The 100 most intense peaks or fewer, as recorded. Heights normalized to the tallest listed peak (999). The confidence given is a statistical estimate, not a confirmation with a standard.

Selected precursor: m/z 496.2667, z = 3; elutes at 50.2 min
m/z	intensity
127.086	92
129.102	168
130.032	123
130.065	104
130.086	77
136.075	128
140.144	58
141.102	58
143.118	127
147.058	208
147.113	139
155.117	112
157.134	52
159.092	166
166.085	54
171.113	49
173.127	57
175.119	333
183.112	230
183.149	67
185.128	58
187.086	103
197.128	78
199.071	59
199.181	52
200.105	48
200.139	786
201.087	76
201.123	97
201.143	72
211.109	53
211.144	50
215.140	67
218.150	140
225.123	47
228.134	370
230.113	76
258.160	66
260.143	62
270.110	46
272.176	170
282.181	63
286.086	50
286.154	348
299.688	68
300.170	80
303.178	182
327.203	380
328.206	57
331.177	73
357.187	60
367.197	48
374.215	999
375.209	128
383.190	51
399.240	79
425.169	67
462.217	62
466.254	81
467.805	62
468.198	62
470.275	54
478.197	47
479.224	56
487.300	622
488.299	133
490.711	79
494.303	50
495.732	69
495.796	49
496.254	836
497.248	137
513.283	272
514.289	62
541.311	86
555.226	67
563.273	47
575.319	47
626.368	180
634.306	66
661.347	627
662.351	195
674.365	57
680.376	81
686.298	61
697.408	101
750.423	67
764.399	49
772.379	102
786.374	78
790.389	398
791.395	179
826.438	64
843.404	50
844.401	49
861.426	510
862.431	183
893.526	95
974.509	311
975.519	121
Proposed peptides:
  NIVWIAEC[+71.0371]IAQR | 90%
Chemical formula: C66H107N19O18S | Explained intensity: 60% | Bonds covered: 10 of 11 | Protein: V-type proton ATPase subunit d 1 (ATP6V0D1, P61421) | Neutral mass: 1485.778 Da | Order not fixed by the main ion series: N1-I2
Fragment matches:
y(1): 175.119
y(2): 303.178
y(3): 374.215
y(4): 487.300
y(5): 661.347
y(5)^2: 331.177
y(6): 790.389
y(7): 861.426
y(8): 974.509
b(2): 228.134
b(3): 327.203
b(4): 513.283
b(5): 626.368
b(6): 697.408
y(2)-17: 286.154
y(3)-17: 357.187
y(4)-17: 470.275
y(6)-18: 772.379
b(2)-17: 211.109
b(6)-17: 680.376
a(2): 200.139
internal IA-28: 157.134
internal IA: 185.128
internal AQ: 200.105
internal AE: 201.087
internal WI-28: 272.176
internal WI: 300.170
internal IVW: 399.240
W immonium: 159.092
a(2) iso1: 201.143
b(3) iso1: 328.206
y(4) iso1: 488.299
b(4) iso1: 514.289
y(5) iso1: 662.351
y(6) iso1: 791.395
y(7) iso1: 862.431
y(8) iso1: 975.519

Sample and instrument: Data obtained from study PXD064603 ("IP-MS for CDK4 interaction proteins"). Species sampled: Homo sapiens. Sample details: strain: HEK-293T; material: cells; genotype: Flag empty vector; treatment: anti-Flag immunoprecipitation; time: 48 h after transfection; extract: Flag M2-agarose pull-down, SDS-PAGE. The protease here was trypsin. Mass spectrometer Orbitrap Fusion Lumos, fragmentation HCD.